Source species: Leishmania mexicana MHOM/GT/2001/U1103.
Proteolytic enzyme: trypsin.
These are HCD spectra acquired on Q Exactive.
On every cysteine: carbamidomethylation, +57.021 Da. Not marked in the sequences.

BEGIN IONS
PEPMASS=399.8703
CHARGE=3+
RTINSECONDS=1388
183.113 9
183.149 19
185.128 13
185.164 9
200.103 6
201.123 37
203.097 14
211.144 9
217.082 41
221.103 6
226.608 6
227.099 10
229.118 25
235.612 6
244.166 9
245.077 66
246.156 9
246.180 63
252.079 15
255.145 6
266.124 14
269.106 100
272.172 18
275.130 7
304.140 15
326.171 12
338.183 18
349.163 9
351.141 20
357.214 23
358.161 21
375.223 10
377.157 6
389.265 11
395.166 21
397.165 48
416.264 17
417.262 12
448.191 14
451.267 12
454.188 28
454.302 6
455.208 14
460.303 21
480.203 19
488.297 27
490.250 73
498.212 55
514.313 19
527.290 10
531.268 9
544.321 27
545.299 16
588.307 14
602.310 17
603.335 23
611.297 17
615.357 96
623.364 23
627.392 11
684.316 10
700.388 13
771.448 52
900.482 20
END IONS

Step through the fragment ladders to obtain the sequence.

The neutral mass calculated from the precursor m/z 399.8703 and charge 3+ is 1196.589 Da.

y ladder as read from the C-terminus, with water plus a proton (19.018) as the base:
y2 246.180: +227.162 = maybe K + V; order not shown
y3 375.223: +129.043 = E
y4 490.250: +115.027 = D
y5 603.335: +113.085 = L/I
y6 700.388: +97.053 = P
Spacing between the final y ion and MH+: 497.21 = a stretch that the mass alone does not identify

b series | from N-terminus | start H+ (1.007):
b2 269.106: +268.099 = maybe H + M; order not shown
b3 397.165: +128.059 = Q
b4 498.212: +101.047 = T

From these steps alone: {268.099}QTPLDE{227.162}. L stands for leucine or isoleucine, which have the same mass.

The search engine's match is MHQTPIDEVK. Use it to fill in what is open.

Gap 268.099 -> MH (268.099)
Gap 227.162 -> VK (227.163)
Whole peptide: calculated 1196.586 Da, measured 1196.589.

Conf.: very strong
Matched peaks: [(269.11, "b2"), (490.25, "y4"), (246.18, "y2"), (498.21, "b4"), (397.17, "b3"), (357.21, "y3-H2O"), (603.34, "y5"), (358.16, "internal IDE"), (480.20, "b4-H2O"), (700.39, "y6"), (326.17, "internal PID"), (375.22, "y3")]